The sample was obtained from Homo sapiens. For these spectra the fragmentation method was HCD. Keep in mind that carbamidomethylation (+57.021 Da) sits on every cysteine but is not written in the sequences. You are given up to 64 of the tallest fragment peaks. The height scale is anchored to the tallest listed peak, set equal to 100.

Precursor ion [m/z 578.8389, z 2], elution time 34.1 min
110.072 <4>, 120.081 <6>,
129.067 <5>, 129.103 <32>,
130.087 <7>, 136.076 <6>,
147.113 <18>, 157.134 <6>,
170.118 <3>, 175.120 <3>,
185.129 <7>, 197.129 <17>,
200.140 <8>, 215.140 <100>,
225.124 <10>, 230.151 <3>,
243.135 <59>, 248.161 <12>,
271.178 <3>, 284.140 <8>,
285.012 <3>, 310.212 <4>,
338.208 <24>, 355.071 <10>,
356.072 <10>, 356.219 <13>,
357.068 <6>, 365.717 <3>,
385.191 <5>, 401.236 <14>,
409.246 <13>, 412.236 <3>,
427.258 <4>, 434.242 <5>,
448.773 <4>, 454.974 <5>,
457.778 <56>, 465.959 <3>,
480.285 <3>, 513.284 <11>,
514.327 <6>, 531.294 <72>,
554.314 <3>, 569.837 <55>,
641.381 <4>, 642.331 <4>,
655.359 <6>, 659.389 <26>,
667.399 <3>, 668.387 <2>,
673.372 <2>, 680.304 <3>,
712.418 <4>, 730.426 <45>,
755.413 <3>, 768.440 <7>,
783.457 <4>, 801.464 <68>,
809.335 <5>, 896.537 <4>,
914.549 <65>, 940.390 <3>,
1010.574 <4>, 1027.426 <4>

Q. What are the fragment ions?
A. 147.113 = y1, 248.161 = y2, 434.242 = y3, 531.294 = y4, 659.389 = y5, 730.426 = y6, 365.717 = y6(2+), 801.464 = y7, 401.236 = y7(2+), 914.549 = y8, 457.778 = y8(2+), 243.135 = b2, 356.219 = b3, 427.258 = b4, 1010.574 = b9, 129.103 = y1-H2O, 130.087 = y1-NH3, 230.151 = y2-H2O, 513.284 = y4-H2O, 641.381 = y5-H2O, 712.418 = y6-H2O, 783.457 = y7-H2O, 896.537 = y8-H2O, 448.773 = y8-H2O(2+), 225.124 = b2-H2O, 338.208 = b3-H2O, 409.246 = b4-H2O, 480.285 = b5-H2O, 215.140 = a2, 569.837 = precursor-H2O(2+), 157.134 = LA-CO internal, 185.129 = LA internal, 200.140 = AK internal, 271.178 = AAK internal, 284.140 = PW internal, 385.191 = PWT internal, 412.236 = KPW internal

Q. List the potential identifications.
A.
* EILAAKPWTK | near certain

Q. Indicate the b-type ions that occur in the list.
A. b2, b3, b4 and b9.